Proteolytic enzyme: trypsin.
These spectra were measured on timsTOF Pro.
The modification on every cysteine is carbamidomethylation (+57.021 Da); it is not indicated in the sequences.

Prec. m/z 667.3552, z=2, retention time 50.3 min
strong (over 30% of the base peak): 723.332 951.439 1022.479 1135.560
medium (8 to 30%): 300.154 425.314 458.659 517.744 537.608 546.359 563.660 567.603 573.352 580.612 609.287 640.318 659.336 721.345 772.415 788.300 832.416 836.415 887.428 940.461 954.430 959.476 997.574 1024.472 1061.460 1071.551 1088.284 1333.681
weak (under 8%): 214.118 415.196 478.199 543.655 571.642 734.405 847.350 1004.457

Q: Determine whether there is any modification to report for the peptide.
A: Yes. On the peptide: oxidation on M10.

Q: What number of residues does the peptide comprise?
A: 12 amino acid residues.

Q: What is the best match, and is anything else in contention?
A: VVLADINDSM(ox)LK
Probability correct: 0.99

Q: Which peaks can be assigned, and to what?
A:
- y5, 609.287
- y6, 723.332
- y7, 836.415
- y8, 951.439
- y9, 1022.479
- y10, 1135.560
- y6-CH4SO, 659.336
- y7-CH4SO, 772.415
- y9-H2O, 1004.457
- internal LAD, 300.154

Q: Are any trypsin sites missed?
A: No missed cleavages.

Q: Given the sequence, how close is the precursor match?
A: The expected m/z is 667.3552, making the error 0.0 ppm.